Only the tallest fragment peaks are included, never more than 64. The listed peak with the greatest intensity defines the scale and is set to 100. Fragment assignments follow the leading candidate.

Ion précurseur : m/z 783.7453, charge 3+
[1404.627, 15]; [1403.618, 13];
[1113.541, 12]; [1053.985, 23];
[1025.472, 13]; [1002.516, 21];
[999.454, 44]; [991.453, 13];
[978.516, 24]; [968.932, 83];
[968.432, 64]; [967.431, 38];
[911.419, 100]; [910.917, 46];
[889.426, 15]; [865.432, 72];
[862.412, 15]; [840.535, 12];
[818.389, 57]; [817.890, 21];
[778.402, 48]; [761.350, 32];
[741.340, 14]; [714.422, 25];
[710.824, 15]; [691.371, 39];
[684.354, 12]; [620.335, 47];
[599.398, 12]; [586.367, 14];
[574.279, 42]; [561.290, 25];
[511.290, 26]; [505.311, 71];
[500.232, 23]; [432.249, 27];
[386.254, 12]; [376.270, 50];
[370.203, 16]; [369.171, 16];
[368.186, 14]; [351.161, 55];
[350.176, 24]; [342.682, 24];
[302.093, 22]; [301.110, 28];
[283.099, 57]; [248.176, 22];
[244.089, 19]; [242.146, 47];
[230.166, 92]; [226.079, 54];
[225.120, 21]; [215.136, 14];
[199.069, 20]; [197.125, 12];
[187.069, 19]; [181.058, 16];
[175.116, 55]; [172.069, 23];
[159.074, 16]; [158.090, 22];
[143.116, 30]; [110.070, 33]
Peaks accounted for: y1 +K(tmt) 376.270; y2 +E 505.311; y3 +D 620.335; y4 +A 691.371; y5 +S 778.402; y6 +S 865.432; y7 +L 978.516; b2 +LQ 242.146; b3 +Q 370.203; b5 +LK(tmt) 840.535; y9-NH3 2+ 574.279; b2-NH3 225.120; int. LK(tmt)D 586.367; int. QLK(tmt) 599.398; int. QLK(tmt)D 714.422; intact tag 230.166
Ranking:
#1 LQQLK(tmt)DETGELSSADEK(tmt) | 0.99
Molecular formula: C94[13C]8H171N23[15N]2O37; Precursor error: -14.3 ppm; Matched intensity: 31%; Source protein: Regulator of nonsense transcripts 1 (Upf1, Q9EPU0); Protein's organism: Mus musculus

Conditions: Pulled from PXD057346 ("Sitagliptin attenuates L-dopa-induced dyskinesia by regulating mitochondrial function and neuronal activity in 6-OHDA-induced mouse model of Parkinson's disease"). Source organism: Mus musculus. Experimental condition: run type: fraction series; material: striatum; mixed conditions: vehicle + L-dopa and sitagliptin + L-dopa; fraction: fraction 01. Proteins were proteolysed with trypsin. Acquisition: HCD on Orbitrap Exploris 240.